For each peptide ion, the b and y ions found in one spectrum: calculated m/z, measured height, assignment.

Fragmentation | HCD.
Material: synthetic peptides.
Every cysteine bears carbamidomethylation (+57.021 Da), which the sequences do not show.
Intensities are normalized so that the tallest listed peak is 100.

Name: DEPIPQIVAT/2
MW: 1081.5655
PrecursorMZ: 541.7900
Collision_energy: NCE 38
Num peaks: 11
120.066 100 y1
191.103 71 y2
245.077 97 b2
290.171 4 y3
342.130 67 b3
403.255 2 y4
455.214 33 b4
552.266 3 b5
628.366 13 y6
680.325 21 b6
793.409 12 b7

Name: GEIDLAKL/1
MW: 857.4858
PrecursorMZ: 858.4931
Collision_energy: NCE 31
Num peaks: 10
187.071 34 b2
260.197 75 y2
300.155 32 b3
331.234 38 y3
415.182 100 b4
444.318 22 y4
528.266 34 b5
559.345 18 y5
599.304 33 b6
672.429 13 y6

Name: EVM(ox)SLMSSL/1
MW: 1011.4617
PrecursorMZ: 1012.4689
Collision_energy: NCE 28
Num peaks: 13
219.134 6 y2
229.118 7 b2
306.166 11 y3
376.154 66 b3
437.206 13 y4
463.186 85 b4
550.291 8 y5
576.270 100 b5
637.323 8 y6
707.310 66 b6
784.358 11 y7
794.342 21 b7
881.374 8 b8